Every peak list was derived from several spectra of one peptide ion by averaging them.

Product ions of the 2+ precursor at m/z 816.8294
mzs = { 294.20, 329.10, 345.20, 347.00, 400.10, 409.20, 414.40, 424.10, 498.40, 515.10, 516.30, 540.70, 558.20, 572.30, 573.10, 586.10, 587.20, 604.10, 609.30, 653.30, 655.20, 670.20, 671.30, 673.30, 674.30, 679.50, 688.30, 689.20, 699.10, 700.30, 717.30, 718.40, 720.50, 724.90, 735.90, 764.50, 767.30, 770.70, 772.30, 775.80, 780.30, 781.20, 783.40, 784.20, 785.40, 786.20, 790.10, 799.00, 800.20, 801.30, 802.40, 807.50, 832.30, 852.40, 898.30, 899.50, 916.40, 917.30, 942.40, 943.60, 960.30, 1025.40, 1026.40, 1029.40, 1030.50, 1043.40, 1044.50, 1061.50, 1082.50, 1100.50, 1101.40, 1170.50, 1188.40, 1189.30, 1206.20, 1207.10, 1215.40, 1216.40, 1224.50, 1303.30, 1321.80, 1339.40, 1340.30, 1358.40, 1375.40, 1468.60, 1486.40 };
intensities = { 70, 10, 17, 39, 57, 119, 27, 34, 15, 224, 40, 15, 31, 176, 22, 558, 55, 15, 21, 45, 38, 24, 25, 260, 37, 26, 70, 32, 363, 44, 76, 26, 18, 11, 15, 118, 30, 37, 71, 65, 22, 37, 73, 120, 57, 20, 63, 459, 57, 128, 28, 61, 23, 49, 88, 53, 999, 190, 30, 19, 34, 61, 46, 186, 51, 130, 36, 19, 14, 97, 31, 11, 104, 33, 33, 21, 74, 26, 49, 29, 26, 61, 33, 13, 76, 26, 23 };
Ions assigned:
y2 +M(ox)K 294.20
y3 +D 409.20
y4 +Y 572.30
y5 +T 673.30
y6 +Q 801.30
y7 +D 916.40
y8 +I 1029.40
y9 +A 1100.50
y11 2+ +C(cam)D 688.30
b6 717.30
b7 +D 832.30
b8 +Q 960.30
b9 +T 1061.50
b10 +Y 1224.50
b11 +D 1339.40
y5-H2O 655.20
y6-H2O 783.40
y7-H2O 898.30
y9-H2O 1082.50
b3-H2O 400.10
b4-H2O 515.10
b5-H2O 586.10
b8-H2O 942.40
b9-H2O 1043.40
b12-H2O 1468.60
y5 isotope 674.30
b6 isotope 718.40
y6 isotope 802.40
y7 isotope 917.30
b8-H2O isotope 943.60
y8 isotope 1030.50
y9 isotope 1101.40
b11 isotope 1340.30
Best hit: EQC(cam)DAIDQTYDM(ox)K [99%]
Calculated monoisotopic mass: 1631.6443 Da; Bonds covered: 9 of 12; Protein: V-type proton ATPase subunit E (vma4, O13687); Protein positions: 48-60; Order not fixed by the main ion series: E1-Q2, C3-D4, M12-K13

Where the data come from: The sample was taken from Schizosaccharomyces pombe. Fragmentation method: CID. Fragments were measured at unit resolution, so match them within 0.5 m/z.